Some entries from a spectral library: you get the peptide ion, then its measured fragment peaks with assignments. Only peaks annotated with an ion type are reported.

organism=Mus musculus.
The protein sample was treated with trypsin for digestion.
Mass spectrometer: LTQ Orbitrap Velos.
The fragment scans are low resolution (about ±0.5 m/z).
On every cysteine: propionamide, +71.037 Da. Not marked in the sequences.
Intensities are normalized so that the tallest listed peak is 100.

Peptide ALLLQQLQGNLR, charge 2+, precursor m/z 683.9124
288.14 ... 16 "y2" / 298.15 ... 22 "b3" / 402.19 ... 10 "y3" / 411.19 ... 13 "b4" / 459.15 ... 100 "y4"
460.20 ... 25 "y4 iso1" / 478.74 ... 10 "y8++" / 535.22 ... 25 "y9++" / 539.34 ... 19 "b5" / 570.29 ... 8 "y5-NH3"
587.32 ... 48 "y5" / 588.33 ... 18 "y5 iso1" / 592.01 ... 61 "y10++" / 667.42 ... 43 "b6" / 668.47 ... 20 "b6 iso1"
674.77 ... 15 "precursor-H2O++" / 675.69 ... 45 "precursor-NH3++" / 700.43 ... 34 "y6" / 701.35 ... 14 "y6 iso1" / 763.40 ... 10 "b7-NH3"
780.47 ... 26 "b7" / 828.28 ... 53 "y7" / 829.30 ... 23 "y7 iso1" / 891.50 ... 11 "b8-NH3" / 908.48 ... 46 "b8"
956.38 ... 30 "y8" / 965.51 ... 12 "b9" / 1069.51 ... 22 "y9" / 1070.56 ... 15 "y9 iso1" / 1079.53 ... 12 "b10"
1192.70 ... 12 "b11" / 1193.58 ... 10 "b11 iso1"
Estimated probability: 99%

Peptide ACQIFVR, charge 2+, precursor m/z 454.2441
175.07 ... 13 "y1" / 218.05 ... 15 "a2" / 246.02 ... 35 "b2" / 274.13 ... 14 "y2" / 374.09 ... 15 "b3"
375.12 ... 2 "b3 iso1" / 418.72 ... 24 "y6++" / 421.26 ... 36 "y3" / 422.24 ... 7 "y3 iso1" / 445.02 ... 13 "precursor-H2O++"
487.17 ... 15 "b4" / 488.21 ... 2 "b4 iso1" / 534.28 ... 39 "y4" / 535.28 ... 9 "y4 iso1" / 617.24 ... 2 "b5-NH3"
634.24 ... 7 "b5" / 645.30 ... 3 "y5-NH3" / 662.37 ... 100 "y5" / 663.33 ... 38 "y5 iso1" / 716.28 ... 3 "b6-NH3"
733.28 ... 10 "b6" / 734.29 ... 4 "b6 iso1"
Estimated probability: 99%